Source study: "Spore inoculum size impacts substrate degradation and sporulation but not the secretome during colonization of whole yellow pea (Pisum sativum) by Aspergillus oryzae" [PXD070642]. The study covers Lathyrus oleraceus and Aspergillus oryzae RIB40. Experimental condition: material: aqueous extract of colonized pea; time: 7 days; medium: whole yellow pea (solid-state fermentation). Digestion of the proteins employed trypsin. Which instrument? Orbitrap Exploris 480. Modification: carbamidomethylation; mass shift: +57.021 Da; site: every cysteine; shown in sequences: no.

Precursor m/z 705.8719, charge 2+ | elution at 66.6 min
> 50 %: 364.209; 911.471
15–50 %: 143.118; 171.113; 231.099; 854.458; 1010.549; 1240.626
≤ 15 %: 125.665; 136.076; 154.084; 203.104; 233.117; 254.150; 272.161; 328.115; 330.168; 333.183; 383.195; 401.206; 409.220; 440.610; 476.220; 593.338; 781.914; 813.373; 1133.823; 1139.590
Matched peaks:
911.471	y8
1010.549	y9
171.113	b2
231.099	int(TE)
1240.626	y11
143.118	a2
854.458	y7
254.150	b3-H2O
1139.590	y10
383.195	b4-H2O
330.168	int(VTE)
401.206	b4
203.104	int(TE-CO)
272.161	b3
593.338	y5
409.220	y3
Proposed sequence: AVTEVGFNALSFR (prob. 0.99)
Modifications: none | Elemental formula: C64H99N17O19 | Precursor error: -0.8 ppm | Share of listed intensity explained: 65% | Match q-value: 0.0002 | Precursor neutral mass: 1409.729 Da